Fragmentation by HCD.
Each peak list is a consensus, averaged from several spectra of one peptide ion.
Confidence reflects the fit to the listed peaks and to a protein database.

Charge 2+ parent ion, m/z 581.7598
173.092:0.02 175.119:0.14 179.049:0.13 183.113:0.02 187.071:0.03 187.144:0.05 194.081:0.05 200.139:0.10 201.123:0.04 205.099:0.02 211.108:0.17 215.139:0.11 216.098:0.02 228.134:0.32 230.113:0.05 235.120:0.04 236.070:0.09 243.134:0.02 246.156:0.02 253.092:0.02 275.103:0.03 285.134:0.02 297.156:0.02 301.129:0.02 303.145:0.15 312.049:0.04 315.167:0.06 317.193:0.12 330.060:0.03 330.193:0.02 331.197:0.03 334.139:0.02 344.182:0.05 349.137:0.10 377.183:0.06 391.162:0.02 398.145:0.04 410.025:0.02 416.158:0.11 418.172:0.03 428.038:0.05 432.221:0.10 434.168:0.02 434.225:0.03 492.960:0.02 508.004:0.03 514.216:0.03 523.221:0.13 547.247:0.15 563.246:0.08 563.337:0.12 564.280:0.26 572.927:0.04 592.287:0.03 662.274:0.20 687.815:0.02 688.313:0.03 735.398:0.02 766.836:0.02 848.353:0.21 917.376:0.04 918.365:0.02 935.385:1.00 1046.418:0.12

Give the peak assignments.
y1 +R: 175.12
y2 +A: 246.16
y3 +A: 317.19
y4 +D: 432.22
y5 +D: 547.25
y6 +D: 662.27
y7 +W: 848.35
y8 +S: 935.39
b2 +VQ: 228.13
b3 +S: 315.17
y8-NH3: 918.37
y9-NH3: 1046.42
y9-H2O(2+): 523.22
b2-NH3: 211.11
b3-H2O: 297.16
a2: 200.14
int DA: 187.07
int QS: 216.10

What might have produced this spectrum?
* VQSWDDDAAR, probability 99%